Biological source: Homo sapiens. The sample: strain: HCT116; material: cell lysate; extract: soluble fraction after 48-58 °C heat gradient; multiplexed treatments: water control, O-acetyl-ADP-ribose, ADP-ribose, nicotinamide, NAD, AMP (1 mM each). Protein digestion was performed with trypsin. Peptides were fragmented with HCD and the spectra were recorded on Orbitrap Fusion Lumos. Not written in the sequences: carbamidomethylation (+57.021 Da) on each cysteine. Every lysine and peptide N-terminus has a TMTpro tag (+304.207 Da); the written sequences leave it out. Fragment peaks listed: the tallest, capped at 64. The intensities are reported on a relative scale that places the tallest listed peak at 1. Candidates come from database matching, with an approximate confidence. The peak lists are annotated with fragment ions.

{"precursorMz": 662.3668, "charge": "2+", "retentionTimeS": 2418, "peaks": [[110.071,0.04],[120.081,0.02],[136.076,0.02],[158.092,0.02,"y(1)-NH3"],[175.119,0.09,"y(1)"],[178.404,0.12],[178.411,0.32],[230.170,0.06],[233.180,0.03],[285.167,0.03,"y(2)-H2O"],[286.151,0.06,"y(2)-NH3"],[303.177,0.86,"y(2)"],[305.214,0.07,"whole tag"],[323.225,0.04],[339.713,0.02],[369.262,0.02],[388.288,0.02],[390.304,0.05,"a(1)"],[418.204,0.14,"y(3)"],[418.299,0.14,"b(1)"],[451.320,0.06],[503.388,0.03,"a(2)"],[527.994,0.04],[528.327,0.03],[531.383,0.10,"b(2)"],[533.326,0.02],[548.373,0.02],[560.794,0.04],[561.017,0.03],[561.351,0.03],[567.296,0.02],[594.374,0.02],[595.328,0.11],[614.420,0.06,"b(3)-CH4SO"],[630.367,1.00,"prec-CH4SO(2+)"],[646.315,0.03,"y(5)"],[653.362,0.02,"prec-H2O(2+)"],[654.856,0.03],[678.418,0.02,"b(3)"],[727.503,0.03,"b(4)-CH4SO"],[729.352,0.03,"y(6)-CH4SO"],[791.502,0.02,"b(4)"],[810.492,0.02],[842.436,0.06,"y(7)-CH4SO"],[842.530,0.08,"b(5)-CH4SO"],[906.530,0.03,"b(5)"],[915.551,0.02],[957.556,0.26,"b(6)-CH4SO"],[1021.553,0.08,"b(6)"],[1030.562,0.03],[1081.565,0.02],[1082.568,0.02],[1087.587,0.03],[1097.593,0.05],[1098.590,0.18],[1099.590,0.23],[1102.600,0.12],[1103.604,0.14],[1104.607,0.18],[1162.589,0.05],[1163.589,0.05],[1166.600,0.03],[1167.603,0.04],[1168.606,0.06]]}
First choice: LLM(+15.99)LDDQR
Confidence: almost certain, 99%
Mods: oxidation on M3
Calculated monoisotopic mass: 1322.7189 Da
Mass error: +0.1 ppm
Matched intensity: 58%
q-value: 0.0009
Taxon: Homo sapiens
Stretches of unproven order: none